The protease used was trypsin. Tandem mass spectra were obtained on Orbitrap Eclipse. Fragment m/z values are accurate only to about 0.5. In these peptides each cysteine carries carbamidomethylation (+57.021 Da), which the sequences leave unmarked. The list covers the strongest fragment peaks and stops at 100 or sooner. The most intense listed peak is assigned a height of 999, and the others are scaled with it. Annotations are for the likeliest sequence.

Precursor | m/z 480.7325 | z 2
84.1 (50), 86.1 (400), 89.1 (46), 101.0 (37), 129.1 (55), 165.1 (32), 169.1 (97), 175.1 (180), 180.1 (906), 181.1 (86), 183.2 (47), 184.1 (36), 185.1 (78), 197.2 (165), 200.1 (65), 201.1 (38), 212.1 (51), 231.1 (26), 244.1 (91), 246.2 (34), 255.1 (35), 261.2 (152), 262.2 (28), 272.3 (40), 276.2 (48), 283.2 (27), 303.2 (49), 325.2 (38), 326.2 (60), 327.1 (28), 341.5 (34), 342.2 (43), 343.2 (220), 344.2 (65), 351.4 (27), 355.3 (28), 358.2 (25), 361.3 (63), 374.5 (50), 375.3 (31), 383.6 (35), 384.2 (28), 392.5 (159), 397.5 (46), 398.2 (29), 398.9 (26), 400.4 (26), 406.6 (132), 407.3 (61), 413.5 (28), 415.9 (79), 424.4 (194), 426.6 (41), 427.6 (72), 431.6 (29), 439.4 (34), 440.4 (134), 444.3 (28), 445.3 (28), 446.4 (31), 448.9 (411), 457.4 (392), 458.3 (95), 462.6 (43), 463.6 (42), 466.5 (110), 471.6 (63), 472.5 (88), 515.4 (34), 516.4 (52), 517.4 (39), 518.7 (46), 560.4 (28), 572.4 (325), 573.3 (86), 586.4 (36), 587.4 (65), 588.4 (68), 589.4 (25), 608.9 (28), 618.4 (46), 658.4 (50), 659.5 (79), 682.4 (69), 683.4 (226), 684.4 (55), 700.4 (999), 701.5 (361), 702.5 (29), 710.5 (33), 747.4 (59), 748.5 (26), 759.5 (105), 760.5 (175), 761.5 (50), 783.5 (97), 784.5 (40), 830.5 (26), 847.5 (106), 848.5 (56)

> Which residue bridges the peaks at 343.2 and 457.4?
The two peaks differ by 114.2; this matches asparagine (N), residue mass 114.0.

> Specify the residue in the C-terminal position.
Arginine (R).

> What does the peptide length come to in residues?
The peptide is 8 residues long.

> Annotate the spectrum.
175.1: y(1) +R, 246.2: y(2) +A, 343.2: y(3) +P, 457.4: y(4) +N, 572.4: y(5) +D, 700.4: y(6) +Q, 847.5: y(7) +M(+15.99), 424.4: y(7)^2, 261.2: b(2) +LM(+15.99), 618.4: b(5) +QDN, 325.2: y(3)-H2O, 326.2: y(3)-NH3, 682.4: y(6)-H2O, 683.4: y(6)-NH3, 361.3: a(3), 458.3: y(4) iso1, 573.3: y(5) iso1, 684.4: y(6)-NH3 iso1, 701.5: y(6) iso1, 848.5: y(7) iso1

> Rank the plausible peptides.
LM(+15.99)QDNPAR
Certainty: secure

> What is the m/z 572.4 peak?
That peak, m/z 572.4, is y(5): the last 5 residues (DNPAR), charge 1+.

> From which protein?
ATP synthase subunit gamma, mitochondrial (TGME49_231910, A0A125YUH1), residues 187 to 194.